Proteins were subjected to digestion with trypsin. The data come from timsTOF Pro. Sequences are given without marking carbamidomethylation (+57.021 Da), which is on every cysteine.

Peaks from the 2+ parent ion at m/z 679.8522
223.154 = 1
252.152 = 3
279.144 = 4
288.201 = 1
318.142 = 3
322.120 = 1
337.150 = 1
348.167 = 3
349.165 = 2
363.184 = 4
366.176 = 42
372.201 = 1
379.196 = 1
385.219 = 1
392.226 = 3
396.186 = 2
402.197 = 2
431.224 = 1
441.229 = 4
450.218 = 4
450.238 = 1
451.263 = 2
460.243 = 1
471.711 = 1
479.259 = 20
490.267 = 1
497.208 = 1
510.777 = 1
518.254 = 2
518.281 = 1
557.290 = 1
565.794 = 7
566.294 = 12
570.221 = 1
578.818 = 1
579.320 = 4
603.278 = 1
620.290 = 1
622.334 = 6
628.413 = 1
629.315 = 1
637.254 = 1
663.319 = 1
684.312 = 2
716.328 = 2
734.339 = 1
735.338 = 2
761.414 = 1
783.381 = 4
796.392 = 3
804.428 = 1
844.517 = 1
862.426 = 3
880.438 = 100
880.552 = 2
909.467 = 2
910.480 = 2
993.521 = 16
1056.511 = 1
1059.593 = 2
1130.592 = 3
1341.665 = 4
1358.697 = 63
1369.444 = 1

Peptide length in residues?
It contains 12 residues.

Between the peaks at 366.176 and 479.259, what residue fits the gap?
The two peaks differ by 113.083; this matches leucine or isoleucine (L/I), residue mass 113.084.

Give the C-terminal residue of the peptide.
K (lysine).

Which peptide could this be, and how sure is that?
DIHLPGYLSSEK
Certainty: 0.99

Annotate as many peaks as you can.
363.184: y3, 450.218: y4, 783.381: y7, 880.438: y8, 993.521: y9, 565.794: y10 2+, 622.334: y11 2+, 366.176: b3, 479.259: b4, 796.392: b7, 862.426: y8-H2O, 348.167: b3-H2O, 451.263: a4, 1358.697: parent, 318.142: internal PGY, 431.224: internal LPGY, 518.254: internal PGYLS

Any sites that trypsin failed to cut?
Missed sites: 0.

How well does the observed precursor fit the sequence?
Referenced to the computed m/z of 679.8512, the error is +1.5 ppm.

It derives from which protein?
Moesin (MOES, C0HB84, Salmo salar), residues 140 to 151 (shared; other genes: 1).